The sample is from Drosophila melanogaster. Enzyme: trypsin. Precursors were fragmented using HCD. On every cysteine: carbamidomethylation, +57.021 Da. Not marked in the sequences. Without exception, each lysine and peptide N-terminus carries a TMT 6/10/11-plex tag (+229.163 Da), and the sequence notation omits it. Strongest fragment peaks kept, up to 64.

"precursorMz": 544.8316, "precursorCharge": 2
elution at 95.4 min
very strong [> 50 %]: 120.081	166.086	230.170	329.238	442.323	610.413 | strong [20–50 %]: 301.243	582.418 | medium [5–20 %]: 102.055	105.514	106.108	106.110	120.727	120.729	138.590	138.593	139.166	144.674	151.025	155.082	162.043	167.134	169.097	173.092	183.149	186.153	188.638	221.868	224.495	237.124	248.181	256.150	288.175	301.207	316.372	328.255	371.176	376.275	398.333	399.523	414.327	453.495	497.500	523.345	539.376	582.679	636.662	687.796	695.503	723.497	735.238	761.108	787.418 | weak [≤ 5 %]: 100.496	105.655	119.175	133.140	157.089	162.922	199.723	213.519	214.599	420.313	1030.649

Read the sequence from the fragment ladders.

With m/z 544.8316 and charge 2+, the precursor has a neutral mass of 1087.649 Da.

b series, reading in from the N-terminus, initial value a proton (1.007):
b1 329.238: +328.231 = V with the terminal +229.16
b2 442.323: +113.085 = L/I
b3 539.376: +97.053 = P
b4 610.413: +71.037 = A
b5 723.497: +113.084 = L/I
From the last b ion to the whole peptide (MH+ - H2O): 347.15 = an unresolved gap

Reading, N- to C-terminus: VLPAL[347.15 Da] (unresolved stretches are given as masses). L = Leu or Ile.

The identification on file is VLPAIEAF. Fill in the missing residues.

EAF accounts for the 347.15 gap (calc. 347.148).
Its calculated mass is 1087.648 Da, and the precursor gives 1087.649.

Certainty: 0.99
Fragment matches: 102.055 = imm E, 120.081 = imm F, 166.086 = y1, 169.097 = internal-PA, 230.170 = cleaved tag, 237.124 = y2, 301.243 = a1, 329.238 = b1, 414.327 = a2, 442.323 = b2, 539.376 = b3, 582.418 = a4, 610.413 = b4, 695.503 = a5, 723.497 = b5